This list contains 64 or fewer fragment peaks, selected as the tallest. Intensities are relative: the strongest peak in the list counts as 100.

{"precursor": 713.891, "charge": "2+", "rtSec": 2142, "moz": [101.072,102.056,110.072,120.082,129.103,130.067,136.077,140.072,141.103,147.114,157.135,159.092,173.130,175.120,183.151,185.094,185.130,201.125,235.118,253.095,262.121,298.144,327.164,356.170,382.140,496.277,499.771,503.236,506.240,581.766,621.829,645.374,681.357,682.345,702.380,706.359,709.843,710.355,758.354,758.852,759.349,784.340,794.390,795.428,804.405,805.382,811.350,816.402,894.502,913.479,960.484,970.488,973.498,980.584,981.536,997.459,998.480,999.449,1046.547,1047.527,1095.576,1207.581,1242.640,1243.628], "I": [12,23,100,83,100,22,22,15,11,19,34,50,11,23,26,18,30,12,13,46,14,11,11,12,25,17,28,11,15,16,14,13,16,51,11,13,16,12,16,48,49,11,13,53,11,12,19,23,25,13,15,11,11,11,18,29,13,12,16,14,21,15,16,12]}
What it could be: {"LAFNSVIGEFTTK": "almost certain"}
Share of listed intensity explained: 35%; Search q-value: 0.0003
Interpreted peaks: {"imm. E": 102.056, "imm. F": 120.082, "y1-H2O": 129.103, "y1": 147.114, "a2": 157.135, "b2": 185.130, "y4": 496.277, "y11(2+)": 621.829, "y6": 682.345, "y7": 795.428, "y8": 894.502, "b9-H2O": 913.479, "y9": 981.536, "y10": 1095.576, "y11": 1242.640}

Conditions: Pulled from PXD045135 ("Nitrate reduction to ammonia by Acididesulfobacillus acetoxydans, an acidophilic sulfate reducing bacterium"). Taxonomy: Acididesulfobacillus acetoxydans. The sample: strain: DSM 29876; material: cells; medium: anoxic basal medium with glycerol and yeast extract; time: mid-exponential phase; treatment: nitrate as electron acceptor (20 mM nitrate). Proteins were proteolysed with trypsin. Acquisition details: instrument Orbitrap Exploris 480, fragmentation HCD.